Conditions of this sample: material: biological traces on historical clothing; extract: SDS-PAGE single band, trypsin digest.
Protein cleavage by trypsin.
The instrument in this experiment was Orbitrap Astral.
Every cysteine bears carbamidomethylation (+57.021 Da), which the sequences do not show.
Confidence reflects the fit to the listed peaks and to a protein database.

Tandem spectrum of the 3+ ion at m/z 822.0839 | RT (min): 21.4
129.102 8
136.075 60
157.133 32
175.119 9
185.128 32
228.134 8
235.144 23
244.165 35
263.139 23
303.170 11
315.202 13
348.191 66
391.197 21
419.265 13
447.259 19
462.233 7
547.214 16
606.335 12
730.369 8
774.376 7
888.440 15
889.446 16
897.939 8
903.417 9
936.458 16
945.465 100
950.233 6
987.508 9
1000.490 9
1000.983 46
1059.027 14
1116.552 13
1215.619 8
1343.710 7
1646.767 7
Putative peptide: AIYVQPGGGYDKVEVGTSEAQAPK (0.99)
Mods: none
Formula: C109H170N28O37
Backbone bonds with an ion: 12 of 23
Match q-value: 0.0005
Measured neutral mass: 2463.230 Da
Peaks accounted for: 244.17 is y(2); 315.20 is y(3); 730.37 is y(7); 888.44 is y(9); 987.51 is y(10); 1116.55 is y(11); 1215.62 is y(12); 1343.71 is y(13); 945.47 is y(19)++; 1059.03 is y(21)++; 185.13 is b(2); 348.19 is b(3); 447.26 is b(4); 129.10 is y(1)-H2O; 936.46 is y(19)-H2O++; 1000.49 is y(20)-H2O++; 1000.98 is y(20)-NH3++; 157.13 is a(2); 419.27 is a(4); 228.13 is internal VQ; 235.14 is internal YV-CO; 263.14 is internal YV; 391.20 is internal YVQ; 547.21 is internal PGGGYD; 136.08 is immonium Y; 889.45 is y(9) 13C